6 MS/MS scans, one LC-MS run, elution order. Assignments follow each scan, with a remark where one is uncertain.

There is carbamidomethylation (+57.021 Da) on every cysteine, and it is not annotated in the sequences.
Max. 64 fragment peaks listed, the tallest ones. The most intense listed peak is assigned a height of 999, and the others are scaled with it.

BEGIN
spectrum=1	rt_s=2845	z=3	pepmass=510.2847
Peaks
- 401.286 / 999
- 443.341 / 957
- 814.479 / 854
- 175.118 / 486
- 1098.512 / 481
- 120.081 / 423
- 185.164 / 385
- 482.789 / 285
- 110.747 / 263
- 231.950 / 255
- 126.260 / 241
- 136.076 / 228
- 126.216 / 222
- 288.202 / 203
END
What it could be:
1. VLSENTAGENILIR (very likely)
PTMs: none | Elemental formula: C65H113N19O23 | Cleavages seen: 4 of 13 | Measured neutral mass: 1527.832 Da | Order not shown by the fragments: V1-A7, G8-I11
Fragment ions: 175.12 -> y1; 185.16 -> a2; 288.20 -> y2; 401.29 -> y3; 814.48 -> y7

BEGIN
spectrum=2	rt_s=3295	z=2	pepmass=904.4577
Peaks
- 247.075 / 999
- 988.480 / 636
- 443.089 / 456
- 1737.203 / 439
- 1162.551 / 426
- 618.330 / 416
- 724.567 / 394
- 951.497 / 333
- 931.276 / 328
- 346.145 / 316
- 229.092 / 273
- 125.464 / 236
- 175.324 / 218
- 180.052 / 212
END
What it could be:
1. MDVIGNNIANVNTTGFK (toss-up)
Measured neutral mass: 1806.901 Da
Fragment ions: 247.08 -> b2; 346.15 -> b3; 951.50 -> y9

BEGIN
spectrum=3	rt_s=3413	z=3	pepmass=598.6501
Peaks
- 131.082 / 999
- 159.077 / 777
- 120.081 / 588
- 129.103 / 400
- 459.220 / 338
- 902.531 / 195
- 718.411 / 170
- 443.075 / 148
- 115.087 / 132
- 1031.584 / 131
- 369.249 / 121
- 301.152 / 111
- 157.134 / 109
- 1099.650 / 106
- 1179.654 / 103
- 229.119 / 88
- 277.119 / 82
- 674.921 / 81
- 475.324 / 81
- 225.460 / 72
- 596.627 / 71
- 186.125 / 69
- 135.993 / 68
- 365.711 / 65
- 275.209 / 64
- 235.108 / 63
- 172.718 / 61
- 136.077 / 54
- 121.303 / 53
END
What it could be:
1. SAAALDSFEALAGDSIKK (very likely)
PTMs: none | Elemental formula: C78H128N20O28 | Cleavages seen: 7 of 17 | Measured neutral mass: 1792.928 Da | Order not shown by the fragments: S1-A2, L5-F8, A10-L11, A12-D14, S15-I16
Fragment ions: 120.08 -> imm. F; 129.10 -> y1-H2O; 131.08 -> a2; 159.08 -> b2; 229.12 -> int(LD); 235.11 -> int(SF); 275.21 -> y2; 277.12 -> int(FE); 301.15 -> b4; 475.32 -> y4; 718.41 -> y7; 902.53 -> y9; 1031.58 -> y10

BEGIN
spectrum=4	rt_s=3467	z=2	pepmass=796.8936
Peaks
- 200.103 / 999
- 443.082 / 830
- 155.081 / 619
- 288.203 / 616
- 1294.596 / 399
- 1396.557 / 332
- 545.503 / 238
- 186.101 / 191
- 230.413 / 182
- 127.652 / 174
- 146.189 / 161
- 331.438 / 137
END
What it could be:
1. GAAVPSFDTCIADIR (toss-up)
Measured neutral mass: 1591.773 Da
Fragment ions: 200.10 -> b3; 288.20 -> y2; 1294.60 -> y11

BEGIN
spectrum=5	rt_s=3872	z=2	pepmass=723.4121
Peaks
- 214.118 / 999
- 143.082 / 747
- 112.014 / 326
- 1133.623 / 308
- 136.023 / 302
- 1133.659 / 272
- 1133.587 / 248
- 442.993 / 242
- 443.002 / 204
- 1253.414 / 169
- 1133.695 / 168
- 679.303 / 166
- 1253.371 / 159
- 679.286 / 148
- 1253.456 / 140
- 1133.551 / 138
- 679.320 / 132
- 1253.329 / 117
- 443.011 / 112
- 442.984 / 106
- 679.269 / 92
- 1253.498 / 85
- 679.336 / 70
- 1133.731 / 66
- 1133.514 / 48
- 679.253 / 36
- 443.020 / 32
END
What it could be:
1. AAAVANYLVELGVR (toss-up)
Measured neutral mass: 1444.810 Da
Fragment ions: 143.08 -> b2; 214.12 -> b3; 1133.62 -> y10

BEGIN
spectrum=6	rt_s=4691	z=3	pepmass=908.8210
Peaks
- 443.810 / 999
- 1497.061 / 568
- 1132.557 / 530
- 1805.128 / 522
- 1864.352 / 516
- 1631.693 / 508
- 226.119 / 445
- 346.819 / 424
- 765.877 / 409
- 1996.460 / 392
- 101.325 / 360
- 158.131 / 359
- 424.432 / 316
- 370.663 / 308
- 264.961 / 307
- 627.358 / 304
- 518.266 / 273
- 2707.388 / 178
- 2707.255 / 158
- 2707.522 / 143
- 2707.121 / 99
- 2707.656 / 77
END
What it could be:
1. AILLREDLIPQNTDPWALFDVER (toss-up)
Measured neutral mass: 2723.441 Da
Fragment ions: 518.27 -> y4; 1132.56 -> y9

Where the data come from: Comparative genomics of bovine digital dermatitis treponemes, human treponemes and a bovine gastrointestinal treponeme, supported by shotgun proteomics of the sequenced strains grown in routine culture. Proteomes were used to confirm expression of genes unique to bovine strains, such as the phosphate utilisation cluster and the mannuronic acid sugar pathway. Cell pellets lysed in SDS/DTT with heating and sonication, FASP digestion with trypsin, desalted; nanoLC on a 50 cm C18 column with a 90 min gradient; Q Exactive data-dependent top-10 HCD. Recorded for this sample: material: cell pellet. The protease used was trypsin. Data were collected on Q Exactive.